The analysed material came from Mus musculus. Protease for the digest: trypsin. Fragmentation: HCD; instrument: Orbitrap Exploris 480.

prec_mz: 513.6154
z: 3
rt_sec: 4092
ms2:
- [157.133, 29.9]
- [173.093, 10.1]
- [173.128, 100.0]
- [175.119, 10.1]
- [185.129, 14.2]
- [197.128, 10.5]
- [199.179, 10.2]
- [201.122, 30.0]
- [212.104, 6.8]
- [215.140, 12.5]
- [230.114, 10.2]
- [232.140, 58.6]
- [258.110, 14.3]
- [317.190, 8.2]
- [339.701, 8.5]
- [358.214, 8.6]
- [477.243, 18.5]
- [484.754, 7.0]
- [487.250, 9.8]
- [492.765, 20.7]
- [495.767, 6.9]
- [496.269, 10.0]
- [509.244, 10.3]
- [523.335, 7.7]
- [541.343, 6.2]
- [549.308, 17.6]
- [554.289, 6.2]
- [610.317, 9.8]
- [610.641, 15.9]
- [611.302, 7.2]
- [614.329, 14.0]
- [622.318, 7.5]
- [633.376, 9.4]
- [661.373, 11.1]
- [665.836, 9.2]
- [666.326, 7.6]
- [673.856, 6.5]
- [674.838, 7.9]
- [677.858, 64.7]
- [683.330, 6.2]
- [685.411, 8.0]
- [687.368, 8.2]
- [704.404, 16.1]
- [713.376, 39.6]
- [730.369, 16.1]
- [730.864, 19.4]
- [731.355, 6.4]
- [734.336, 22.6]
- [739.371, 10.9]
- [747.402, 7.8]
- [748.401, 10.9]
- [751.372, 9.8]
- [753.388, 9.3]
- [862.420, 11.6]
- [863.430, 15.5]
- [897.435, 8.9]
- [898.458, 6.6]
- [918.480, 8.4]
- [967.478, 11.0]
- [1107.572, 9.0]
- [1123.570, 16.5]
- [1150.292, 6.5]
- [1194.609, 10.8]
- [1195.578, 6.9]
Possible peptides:
  LAGAELPGDRVIDGR, 0.99
Explained intensity: 30%; Species: Mus musculus; Residues the ladder does not order: G3-E5, P7-D9, R10-D13
Fragment matches:
- 175.12: y1
- 232.14: y2
- 358.21: y6++
- 492.77: y9++
- 549.31: y10++
- 677.86: y13++
- 713.38: y14++
- 185.13: b2
- 673.86: b14-H2O++
- 157.13: a2
- 258.11: internal-GAE